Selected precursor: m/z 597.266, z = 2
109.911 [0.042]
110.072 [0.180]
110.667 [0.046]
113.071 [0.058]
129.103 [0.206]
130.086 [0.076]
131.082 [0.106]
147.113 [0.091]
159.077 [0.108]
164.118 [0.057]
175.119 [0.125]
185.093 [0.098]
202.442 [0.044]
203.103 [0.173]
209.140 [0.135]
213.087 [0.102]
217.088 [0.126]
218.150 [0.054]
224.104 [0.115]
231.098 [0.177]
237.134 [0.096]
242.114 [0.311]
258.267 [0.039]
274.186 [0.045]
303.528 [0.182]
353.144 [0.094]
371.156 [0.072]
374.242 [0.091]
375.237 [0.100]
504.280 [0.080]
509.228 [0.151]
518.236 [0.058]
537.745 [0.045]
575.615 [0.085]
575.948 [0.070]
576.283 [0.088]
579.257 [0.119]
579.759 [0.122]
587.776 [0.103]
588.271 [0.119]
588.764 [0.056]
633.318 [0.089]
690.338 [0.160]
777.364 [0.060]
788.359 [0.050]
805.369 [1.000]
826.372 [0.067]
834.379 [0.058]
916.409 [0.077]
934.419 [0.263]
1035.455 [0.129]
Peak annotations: 175.119 -> y1 +R, 274.186 -> y2 +V, 375.237 -> y3 +T, 504.280 -> y4 +E, 633.318 -> y5 +E, 690.338 -> y6 +G, 805.369 -> y7 +D, 934.419 -> y8 +E, 1035.455 -> y9 +T, 518.236 -> y9++, 159.077 -> b2 +GT, 916.409 -> y8-H2O, 509.228 -> y9-H2O++, 242.114 -> b3-H2O, 371.156 -> b4-H2O, 131.082 -> a2, 588.271 -> prec-H2O++, 588.764 -> prec-NH3++, 185.093 -> internal-TT-H2O, 203.103 -> internal-TT, 213.087 -> internal-TE-H2O, 231.098 -> internal-TE
Likeliest peptide: GTTEDGEETVR
Estimated confidence: 0.90
Competing matches: none close
PTMs: none | Share of listed intensity explained: 58% | Residues the ladder does not order: G1-T2

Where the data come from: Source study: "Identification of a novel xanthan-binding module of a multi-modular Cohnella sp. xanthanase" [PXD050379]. The sample was obtained from Cohnella sp. Conditions of this sample: strain: 56 VKM B-36720; genome: JAZDQE000000000; material: culture supernatant (secretome); extract: in-gel tryptic digest. The proteins were cleaved with trypsin. Data were collected with HCD fragmentation on Q Exactive HF.